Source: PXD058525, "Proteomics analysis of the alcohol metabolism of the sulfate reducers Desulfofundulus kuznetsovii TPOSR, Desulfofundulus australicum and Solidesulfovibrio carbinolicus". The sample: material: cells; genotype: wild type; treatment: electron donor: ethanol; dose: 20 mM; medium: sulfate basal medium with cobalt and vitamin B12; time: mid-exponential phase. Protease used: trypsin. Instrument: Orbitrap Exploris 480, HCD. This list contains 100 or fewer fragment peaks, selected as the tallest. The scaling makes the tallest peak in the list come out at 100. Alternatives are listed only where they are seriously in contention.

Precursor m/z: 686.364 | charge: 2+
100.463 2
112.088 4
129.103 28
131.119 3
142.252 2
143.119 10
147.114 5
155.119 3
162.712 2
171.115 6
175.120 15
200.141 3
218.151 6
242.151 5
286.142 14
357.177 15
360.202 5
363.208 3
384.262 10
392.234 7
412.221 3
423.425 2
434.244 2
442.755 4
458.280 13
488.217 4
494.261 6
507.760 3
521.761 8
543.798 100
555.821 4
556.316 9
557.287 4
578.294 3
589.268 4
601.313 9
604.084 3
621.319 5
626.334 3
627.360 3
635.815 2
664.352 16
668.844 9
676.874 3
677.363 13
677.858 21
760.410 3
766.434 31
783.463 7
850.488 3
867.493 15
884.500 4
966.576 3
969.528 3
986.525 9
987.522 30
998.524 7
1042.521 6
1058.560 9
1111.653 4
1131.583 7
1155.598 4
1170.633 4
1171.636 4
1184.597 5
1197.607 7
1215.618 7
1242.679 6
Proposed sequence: AVDAMTPIGRGQR
Est. probability: 0.99
Molecular formula: C56H98N20O18S
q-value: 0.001
Protein: ATP synthase subunit alpha (atpA, A0A4P6HP40)
Observed mass: 1370.713 Da
Stretches of unproven order: A1-V2, P7-R10, G11-Q12
Marked peaks: 112.088 R-NH3 immonium; 143.119 a2; 171.115 b2; 175.120 y1; 286.142 b3; 357.177 b4; 360.202 y3; 392.234 y7++; 434.244 y8-NH3++; 442.755 y8++; 488.217 b5; 543.798 y10++; 589.268 b6; 601.313 y11++; 677.363 precursor-H2O++; 677.858 precursor-NH3++; 766.434 y7-NH3; 783.463 y7; 867.493 y8-NH3; 884.500 y8; 998.524 y9-NH3; 1184.597 y11-NH3; 1197.607 b12